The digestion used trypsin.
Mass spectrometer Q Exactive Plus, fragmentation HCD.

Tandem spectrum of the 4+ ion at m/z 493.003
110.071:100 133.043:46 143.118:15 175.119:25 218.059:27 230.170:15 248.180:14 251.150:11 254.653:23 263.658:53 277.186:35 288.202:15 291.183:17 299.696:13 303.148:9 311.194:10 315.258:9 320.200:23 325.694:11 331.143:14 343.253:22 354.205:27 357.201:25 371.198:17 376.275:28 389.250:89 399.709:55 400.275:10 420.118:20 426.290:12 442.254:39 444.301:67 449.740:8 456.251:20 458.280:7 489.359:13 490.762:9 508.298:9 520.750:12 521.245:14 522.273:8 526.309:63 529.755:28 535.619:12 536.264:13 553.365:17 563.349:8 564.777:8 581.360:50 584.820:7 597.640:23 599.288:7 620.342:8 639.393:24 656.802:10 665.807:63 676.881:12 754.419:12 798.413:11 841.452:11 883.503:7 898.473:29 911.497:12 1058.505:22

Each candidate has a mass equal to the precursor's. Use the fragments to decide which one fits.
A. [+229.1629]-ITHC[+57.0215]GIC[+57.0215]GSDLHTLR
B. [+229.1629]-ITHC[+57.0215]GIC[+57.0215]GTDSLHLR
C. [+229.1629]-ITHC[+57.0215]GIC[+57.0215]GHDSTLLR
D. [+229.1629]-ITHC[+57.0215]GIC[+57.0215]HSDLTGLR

The answer is [+229.1629]-ITHC[+57.0215]GIC[+57.0215]GSDLHTLR, option A. Count of matched b and y ions: 25 for A, 18 for B, 18 for C and 16 for D.

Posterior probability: 0.99
Annotation:
- 110.071: immonium H
- 389.250: y_3
- 444.301: b_2
- 665.807: b_10²⁺
- 526.309: y_4
- 399.709: b_5²⁺
- 263.658: y_4²⁺
- 581.360: b_3
- 133.043: immonium C(cam)
- 898.473: y_8
- 529.755: y_9²⁺
- 218.059: int(C[+57.0215]G)
- 175.119: y_1
- 639.393: y_5
- 254.653: y_4-H2O²⁺
- 320.200: y_5²⁺
- 343.253: b_1
- 1058.505: y_9
- 420.118: int(C[+57.0215]GSD)
- 456.251: b_6²⁺
- 291.183: b_3²⁺
- 553.365: a_3
- 371.198: b_4²⁺
- 288.202: y_2
- 230.170: tag ion
- 331.143: int(C[+57.0215]GI)
- 521.245: y_9-NH3²⁺
- 536.264: b_7²⁺
- 911.497: b_6
- 426.290: b_2-H2O
- 754.419: y_6
- 520.750: y_9-H2O²⁺
- 841.452: y_7
- 251.150: int(LH)
- 798.413: b_5
- 311.194: y_5-H2O²⁺
- 656.802: b_10-H2O²⁺
- 508.298: y_4-H2O
- 315.258: a_1
- 449.740: y_8²⁺
- 564.777: b_8²⁺
- 563.349: b_3-H2O
- 599.288: b_9-H2O²⁺
- 883.503: a_6